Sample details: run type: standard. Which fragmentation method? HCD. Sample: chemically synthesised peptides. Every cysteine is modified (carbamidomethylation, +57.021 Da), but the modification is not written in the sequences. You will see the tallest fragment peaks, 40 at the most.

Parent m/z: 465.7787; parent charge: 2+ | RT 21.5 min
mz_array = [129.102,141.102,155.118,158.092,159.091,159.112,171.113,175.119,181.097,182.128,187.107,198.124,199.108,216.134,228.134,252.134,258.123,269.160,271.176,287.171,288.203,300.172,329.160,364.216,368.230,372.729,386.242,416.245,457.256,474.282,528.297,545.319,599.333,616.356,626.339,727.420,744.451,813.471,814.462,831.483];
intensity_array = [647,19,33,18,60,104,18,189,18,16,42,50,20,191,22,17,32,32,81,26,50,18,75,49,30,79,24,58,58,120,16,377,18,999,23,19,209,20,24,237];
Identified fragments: 175.119 (y1 +R); 288.203 (y2 +I); 474.282 (y3 +W); 545.319 (y4 +A); 616.356 (y5 +A); 744.451 (y6 +K); 372.729 (y6^2); 831.483 (y7 +S); 416.245 (y7^2); 187.107 (b2 +VS); 386.242 (b4 +KA); 158.092 (y1-NH3); 271.176 (y2-NH3); 457.256 (y3-NH3); 528.297 (y4-NH3); 599.333 (y5-NH3); 727.420 (y6-NH3); 364.216 (y6-NH3^2); 813.471 (y7-H2O); 814.462 (y7-NH3); 368.230 (b4-H2O); 159.112 (a2); 198.124 (internal SK-H2O); 216.134 (internal SK); 258.123 (internal AW); 269.160 (internal SKA-H2O); 287.171 (internal SKA); 300.172 (internal WI); 329.160 (internal AAW); 159.091 (Imm-W)
Proposed peptide: VSKAAWIR
Confidence: 0.99
Mods: none; Elemental formula: C43H71N13O10; Precursor error: -2.0 ppm; Intensity explained: 80%; Neutral mass: 929.543 Da